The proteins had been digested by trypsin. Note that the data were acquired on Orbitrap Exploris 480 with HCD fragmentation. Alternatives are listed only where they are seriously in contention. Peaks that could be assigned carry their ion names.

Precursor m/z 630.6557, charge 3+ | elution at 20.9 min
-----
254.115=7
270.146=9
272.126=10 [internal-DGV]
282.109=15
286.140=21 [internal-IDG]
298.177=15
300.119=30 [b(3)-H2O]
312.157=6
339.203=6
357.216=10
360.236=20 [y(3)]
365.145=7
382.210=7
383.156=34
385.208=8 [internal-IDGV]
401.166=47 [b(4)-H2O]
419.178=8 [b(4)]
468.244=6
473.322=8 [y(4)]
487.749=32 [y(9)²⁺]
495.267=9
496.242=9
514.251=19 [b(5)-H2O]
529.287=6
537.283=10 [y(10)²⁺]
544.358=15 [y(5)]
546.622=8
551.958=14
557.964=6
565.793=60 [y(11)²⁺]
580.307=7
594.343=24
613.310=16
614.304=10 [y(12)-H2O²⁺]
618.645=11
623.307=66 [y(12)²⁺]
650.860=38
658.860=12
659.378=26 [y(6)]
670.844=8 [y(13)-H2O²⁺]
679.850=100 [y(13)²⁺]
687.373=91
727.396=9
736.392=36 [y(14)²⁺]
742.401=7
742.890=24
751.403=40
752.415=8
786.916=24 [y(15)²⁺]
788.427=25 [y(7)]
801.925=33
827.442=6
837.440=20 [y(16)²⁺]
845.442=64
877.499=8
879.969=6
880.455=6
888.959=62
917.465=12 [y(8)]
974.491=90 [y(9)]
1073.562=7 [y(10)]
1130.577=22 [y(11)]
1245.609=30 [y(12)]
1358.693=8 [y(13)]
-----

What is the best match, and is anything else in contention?
DTTTIIDGVGEEDAIKGR [firm]

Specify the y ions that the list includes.
y3, y4, y5, y6, y7, y8, y9, y10, y11, y12, y13, y14, y15 and y16.

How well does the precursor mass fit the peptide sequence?
The error is +3.9 ppm relative to the theoretical m/z of 630.6532.

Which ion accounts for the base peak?
The ion at m/z 679.850 is y(13)²⁺, corresponding to the last 13 residues (IDGVGEEDAIKGR), charge 2+.